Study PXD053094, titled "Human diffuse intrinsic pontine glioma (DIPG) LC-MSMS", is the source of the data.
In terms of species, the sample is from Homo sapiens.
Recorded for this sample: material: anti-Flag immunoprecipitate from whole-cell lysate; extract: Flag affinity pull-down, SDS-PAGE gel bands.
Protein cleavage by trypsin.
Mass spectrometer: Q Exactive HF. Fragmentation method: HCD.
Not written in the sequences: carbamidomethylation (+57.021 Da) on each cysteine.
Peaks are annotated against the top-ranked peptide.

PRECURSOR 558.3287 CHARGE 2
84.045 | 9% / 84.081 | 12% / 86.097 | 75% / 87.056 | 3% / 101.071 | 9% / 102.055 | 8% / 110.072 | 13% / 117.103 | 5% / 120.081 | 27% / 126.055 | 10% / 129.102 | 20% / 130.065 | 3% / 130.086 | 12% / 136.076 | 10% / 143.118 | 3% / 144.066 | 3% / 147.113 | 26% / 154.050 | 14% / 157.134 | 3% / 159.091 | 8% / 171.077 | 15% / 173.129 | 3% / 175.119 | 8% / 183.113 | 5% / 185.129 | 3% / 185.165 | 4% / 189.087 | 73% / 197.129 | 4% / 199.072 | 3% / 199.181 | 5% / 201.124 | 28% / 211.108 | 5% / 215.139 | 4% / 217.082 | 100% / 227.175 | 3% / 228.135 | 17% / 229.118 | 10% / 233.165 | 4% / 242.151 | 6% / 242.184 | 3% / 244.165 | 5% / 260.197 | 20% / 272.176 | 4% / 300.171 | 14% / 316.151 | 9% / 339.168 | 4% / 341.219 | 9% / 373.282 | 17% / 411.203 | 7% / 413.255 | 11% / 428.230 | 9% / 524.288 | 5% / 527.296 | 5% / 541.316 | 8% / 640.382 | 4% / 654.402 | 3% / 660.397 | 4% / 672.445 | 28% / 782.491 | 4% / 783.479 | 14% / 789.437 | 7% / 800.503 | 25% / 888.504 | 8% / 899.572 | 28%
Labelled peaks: [(147.113, "y1"), (260.197, "y2"), (373.282, "y3"), (672.445, "y5"), (800.503, "y6"), (899.572, "y7"), (217.082, "b2"), (316.151, "b3"), (129.102, "y1-H2O"), (130.086, "y1-NH3"), (242.184, "y2-H2O"), (783.479, "y6-NH3"), (199.072, "b2-H2O"), (189.087, "a2"), (199.181, "int LL-CO"), (201.124, "int EV-CO"), (211.108, "int EV-H2O"), (227.175, "int LL"), (228.135, "int VQ"), (229.118, "int EV"), (242.151, "int QL"), (272.176, "int LW-CO"), (300.171, "int LW"), (341.219, "int VQL"), (413.255, "int LWL"), (428.230, "int QLW"), (527.296, "int VQLW"), (541.316, "int QLWL"), (84.045, "Imm-E-H2O"), (84.081, "Imm-K-NH3"), (86.097, "Imm-L/I"), (101.071, "Imm-Q"), (102.055, "Imm-E"), (159.091, "Imm-W")]
Putative peptide: SEVQLWLLK (99%)
Modified residues: none
Molecular formula: C53H86N12O14
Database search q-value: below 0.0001
From protein: Nuclear receptor coactivator 7 (NCOA7, Q8NI08)
Observed mass: 1114.643 Da